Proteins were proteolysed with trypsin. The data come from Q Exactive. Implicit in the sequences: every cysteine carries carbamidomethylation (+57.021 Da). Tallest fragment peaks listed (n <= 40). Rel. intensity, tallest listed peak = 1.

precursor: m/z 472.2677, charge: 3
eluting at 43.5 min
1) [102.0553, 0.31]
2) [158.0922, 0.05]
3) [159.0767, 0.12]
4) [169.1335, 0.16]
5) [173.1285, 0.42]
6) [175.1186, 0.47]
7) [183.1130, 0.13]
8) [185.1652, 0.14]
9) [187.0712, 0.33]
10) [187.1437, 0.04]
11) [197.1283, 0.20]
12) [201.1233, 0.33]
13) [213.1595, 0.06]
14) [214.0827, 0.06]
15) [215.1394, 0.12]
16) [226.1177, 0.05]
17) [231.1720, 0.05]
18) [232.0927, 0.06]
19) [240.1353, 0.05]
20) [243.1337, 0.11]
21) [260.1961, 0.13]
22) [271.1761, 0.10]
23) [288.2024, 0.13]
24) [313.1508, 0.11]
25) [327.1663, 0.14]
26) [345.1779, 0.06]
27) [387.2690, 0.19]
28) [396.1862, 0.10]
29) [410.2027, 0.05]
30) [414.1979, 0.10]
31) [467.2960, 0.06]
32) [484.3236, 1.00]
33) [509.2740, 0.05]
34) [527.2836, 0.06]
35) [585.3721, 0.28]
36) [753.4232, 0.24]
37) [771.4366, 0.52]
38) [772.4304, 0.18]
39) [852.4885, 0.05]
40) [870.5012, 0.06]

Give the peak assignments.
y1 +R 175.1186
y2 +I 288.2024
y3 +V 387.2690
y4 +P 484.3236
y5 +T 585.3721
y7 +GE 771.4366
y8 +V 870.5012
b2 +LS 201.1233
b4 +GS 345.1779
y1-NH3 158.0922
y2-NH3 271.1761
y4-NH3 467.2960
y7-H2O 753.4232
y8-H2O 852.4885
b2-H2O 183.1130
b3-H2O 240.1353
b4-H2O 327.1663
b6-H2O 527.2836
a2 173.1285
internal GE-CO 159.0767
internal PV-CO 169.1335
internal VI-CO 185.1652
internal GE 187.0712
internal PV 197.1283
internal VI 213.1595
internal SGS-H2O 214.0827
internal SGS 232.0927
immonium E 102.0553

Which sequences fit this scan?
  LSGSVTVGETPVIR - 0.99

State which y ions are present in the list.
y1, y2, y3, y4, y5, y7 and y8.

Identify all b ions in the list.
b2 and b4.

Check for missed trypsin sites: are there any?
Count: 0.